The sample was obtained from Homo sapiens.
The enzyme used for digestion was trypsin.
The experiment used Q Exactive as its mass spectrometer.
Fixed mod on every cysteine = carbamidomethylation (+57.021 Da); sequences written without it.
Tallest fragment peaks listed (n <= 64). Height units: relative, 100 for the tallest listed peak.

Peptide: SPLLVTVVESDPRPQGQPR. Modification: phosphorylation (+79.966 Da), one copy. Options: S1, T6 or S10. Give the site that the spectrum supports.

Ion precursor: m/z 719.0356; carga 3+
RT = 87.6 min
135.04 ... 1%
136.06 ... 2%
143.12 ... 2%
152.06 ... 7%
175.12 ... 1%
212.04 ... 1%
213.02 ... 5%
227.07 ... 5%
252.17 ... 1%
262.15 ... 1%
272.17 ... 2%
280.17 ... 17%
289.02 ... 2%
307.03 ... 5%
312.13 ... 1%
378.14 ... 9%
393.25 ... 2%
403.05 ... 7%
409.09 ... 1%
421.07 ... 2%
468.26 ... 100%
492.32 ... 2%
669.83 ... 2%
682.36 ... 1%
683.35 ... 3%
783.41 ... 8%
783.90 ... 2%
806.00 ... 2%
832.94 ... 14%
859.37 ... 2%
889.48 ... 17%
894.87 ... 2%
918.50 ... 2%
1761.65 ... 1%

Site = S1; peptide = S[+79.9663]PLLVTVVESDPRPQGQPR. What is seen for b3 at 378.14, y14^2 at 783.41 and y15^2 at 832.94 fits S1 and does not fit T6. Fits S1, not S10: b3 at 378.14, y15^2 at 832.94 and b8 at 889.48.

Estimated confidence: 99%
Fragment matches:
175.12	y1
272.17	y2
280.17	b3-98
378.14	b3
393.25	b4-98
468.26	y8^2
492.32	b5-98
682.36	y6
683.35	y12^2
783.41	y14^2
832.94	y15^2
889.48	b8
918.50	y8-17